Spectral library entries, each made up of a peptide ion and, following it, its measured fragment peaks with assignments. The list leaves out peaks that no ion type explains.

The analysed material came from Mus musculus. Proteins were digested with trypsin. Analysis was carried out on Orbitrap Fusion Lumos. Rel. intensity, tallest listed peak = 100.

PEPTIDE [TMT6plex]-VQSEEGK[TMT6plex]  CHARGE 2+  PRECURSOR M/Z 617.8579
230.1708 100 intact tag
301.2445 17 a1
329.2396 17 b1
376.2769 21 y1
433.2982 15 y2
457.2979 15 b2
516.3359 3 a3
544.3288 5 b3
562.3411 9 y3
645.3802 3 a4
673.3731 12 b4
691.3846 6 y4
778.4145 10 y5
802.4167 5 b5
859.4362 2 b6
889.4498 6 y6-NH3
906.4731 12 y6
Confidence: confident

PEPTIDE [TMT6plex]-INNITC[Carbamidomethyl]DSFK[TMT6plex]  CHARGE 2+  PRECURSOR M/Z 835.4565
120.0809 4 imm F
133.0433 2 imm C(cam)
230.1706 100 intact tag
315.2600 12 a1
342.1776 3 internal-NNI
343.2550 15 b1
376.2768 20 y1
377.1103 1 internal-TC[Carbamidomethyl]D
457.2985 9 b2
523.3451 6 y2
543.3466 10 a3
571.3416 16 b3
592.3652 2 y3-H2O
610.3776 19 y3
656.4309 7 a4
684.4253 9 b4
725.4047 2 y4
785.4751 4 b5
826.9427 2 p-NH3++
885.4371 3 y5
986.4836 8 y6
1043.5040 2 b7-NH3
1060.5327 5 b7
1099.5682 2 y7
1147.5677 2 b8
1213.6165 2 y8
1327.6589 3 y9
Confidence: confident

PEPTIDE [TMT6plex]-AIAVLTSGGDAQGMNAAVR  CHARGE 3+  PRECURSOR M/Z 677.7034
143.0819 1 internal-AA
145.0611 4 internal-SG
158.0928 4 y1-NH3
159.0767 2 internal-DA-CO
161.0924 2 internal-TS-CO
171.0768 6 internal-TS-H2O
173.0561 1 internal-GD
175.1193 18 y1
184.0721 1 internal-SGG-H2O
186.0878 4 internal-QG
187.0718 2 internal-DA
189.0873 3 internal-TS
197.1289 4 internal-LT-H2O
200.1034 2 internal-AQ
202.0827 4 internal-SGG
215.1395 2 internal-LT
230.0777 6 internal-GGD
230.1707 13 intact tag
244.0933 2 internal-GDA
257.1249 4 internal-AQG
257.1613 3 y2-NH3
273.2130 4 a1
274.1879 5 y2
301.1150 2 internal-GGDA
301.2080 14 b1
303.1128 3 internal-GMN
317.1100 8 internal-SGGD
317.1283 2 internal-QGM
328.1987 2 y3-NH3
345.2253 7 y3
374.1503 3 internal-GMNA
386.2975 4 a2
388.1657 1 internal-AQGM
414.2923 24 b2
416.2626 7 y4
457.3346 4 a3
485.3295 79 b3
513.2792 5 y5-NH3
530.3056 11 y5
556.4031 9 a4
584.3981 100 b4
661.3463 9 y6
669.4876 2 a5
697.4823 40 b5
701.3411 2 y7-NH3
718.3679 49 y7
780.5194 7 b6-H2O
798.5303 10 b6
829.4006 10 y8-NH3
846.4263 22 y8
867.5514 2 b7-H2O
900.4378 3 y9-NH3
917.4631 18 y9
1032.4901 5 y10
1089.5122 6 y11
1114.6304 4 b10
1129.5081 2 y12-NH3
1146.5328 9 y12
1233.5652 7 y13
1334.6135 3 y14
Confidence: confident

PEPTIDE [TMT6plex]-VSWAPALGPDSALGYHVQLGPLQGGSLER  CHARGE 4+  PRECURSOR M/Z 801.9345
136.0759 22 imm Y
141.1027 17 internal-AP-CO
155.0821 8 internal-GP
159.0918 7 imm W
169.0974 17 internal-AP
175.1192 22 y1
185.0926 7 internal-PD-CO
209.1397 5 internal-HV-CO
211.1445 5 internal-PL
213.0873 11 internal-PD
230.1705 41 intact tag
237.1353 7 internal-HV
270.1089 9 internal-GPD
282.1093 6 internal-PDS-H2O
282.1811 5 internal-PAL
300.1194 8 internal-PDS
301.2441 17 a1
329.2397 21 b1
358.1526 6 internal-GYH
398.2610 6 b2-H2O
416.2714 31 b2
457.2188 4 internal-GYHV
561.2990 6 y5
574.3563 16 a3
584.3400 6 b3-H2O
602.3510 42 b3
618.3212 24 y6
645.3932 15 a4
673.3881 100 b4
746.3797 5 y7
770.4402 5 b5
813.4849 16 a6
841.4777 51 b6
859.4639 6 y8
956.5164 21 y9
1011.5828 11 b8
1013.5383 34 y10
1126.6183 13 y11
1237.6541 16 y12-NH3
1254.6814 27 y12
1353.7488 21 y13
1490.8091 9 y14
1491.8162 14 y14 isotope
Confidence: confident

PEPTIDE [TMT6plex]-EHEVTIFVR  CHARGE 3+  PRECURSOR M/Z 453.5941
120.0811 27 imm F
157.1088 2 y1-H2O
158.0927 12 y1-NH3
173.1288 2 internal-VT-CO
175.1193 45 y1
183.1132 9 internal-VT-H2O
187.1445 29 internal-TI-CO
197.1289 2 internal-TI-H2O
201.1237 11 internal-VT
211.1081 2 internal-EV-H2O
215.1394 18 internal-TI
219.1496 27 internal-FV-CO
229.1186 2 internal-EV
230.1706 35 intact tag
233.1653 5 internal-IF-CO
239.1142 2 internal-HE-CO
239.6346 2 b2-H2O++
247.1446 13 internal-FV
248.6399 42 b2++
249.0986 4 internal-HE-H2O
257.1612 19 y2-NH3
261.1603 7 internal-IF
267.1093 3 internal-HE
274.1879 12 y2
304.1557 2 b3-H2O++
313.1613 35 b3++
331.2186 27 a1
359.2135 100 b1
362.2080 8 internal-TIF
362.6956 3 b4++
404.2137 5 b5-H2O++
404.2299 16 y3-NH3
421.2564 33 y3
461.2766 2 internal-VTIF
468.2773 34 a2
478.2614 2 b2-H2O
496.2725 99 b2
517.3127 2 y4-NH3
534.3406 22 y4
597.3197 10 a3
617.3798 2 y5-H2O
618.3585 2 y5-NH3
625.3150 31 b3
635.3881 42 y5
696.3878 2 a4
724.3831 3 b4
734.4568 13 y6
807.4225 2 b5-H2O
863.4991 2 y7
Confidence: confident